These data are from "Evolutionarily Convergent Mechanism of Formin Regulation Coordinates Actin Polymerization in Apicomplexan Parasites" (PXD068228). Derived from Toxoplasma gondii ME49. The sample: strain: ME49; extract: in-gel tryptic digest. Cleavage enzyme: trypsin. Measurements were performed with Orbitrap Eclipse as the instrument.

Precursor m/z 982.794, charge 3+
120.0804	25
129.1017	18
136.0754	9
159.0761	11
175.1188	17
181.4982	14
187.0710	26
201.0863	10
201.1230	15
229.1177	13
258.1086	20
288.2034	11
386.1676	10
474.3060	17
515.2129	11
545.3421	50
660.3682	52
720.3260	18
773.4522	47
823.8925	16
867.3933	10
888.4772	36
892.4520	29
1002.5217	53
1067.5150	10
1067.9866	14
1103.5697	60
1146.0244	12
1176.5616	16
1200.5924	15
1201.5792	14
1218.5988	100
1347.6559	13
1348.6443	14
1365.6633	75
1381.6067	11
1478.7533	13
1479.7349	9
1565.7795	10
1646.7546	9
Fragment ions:
y1 175.1188
y2 288.2034
y4 474.3060
y5 545.3421
y6 660.3682
y7 773.4522
y8 888.4772
y9 1002.5217
y10 1103.5697
y11 1218.5988
y12 1365.6633
y13 1478.7533
y14 1565.7795
b2 187.0710
b3 258.1086
b5 386.1676
b6 515.2129
b13 1381.6067
y11-H2O 1200.5924
y11-NH3 1201.5792
y12-H2O 1347.6559
y12-NH3 1348.6443
a2 159.0761
int(EA) 201.0863
int(SI) 201.1230
int(DL) 229.1177
Imm-F 120.0804
Proposed peptides:
1) GEAGAEFSIKDM(ox)ESLFDTNDLDASVIR, probability 99%
Modified residues: oxidation on M12 | Molecular formula: C125H196N32O48S | Monoisotopic mass: 2945.3600 Da | Intensity explained: 80% | Cleavages seen: 17 of 26 | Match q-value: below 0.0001 | Source protein: Eukaryotic translation initiation factor 3 subunit C (TGME49_294620, S8GL66) | Protein positions: 290-316 | Species: Toxoplasma gondii | Measured neutral mass: 2945.360 Da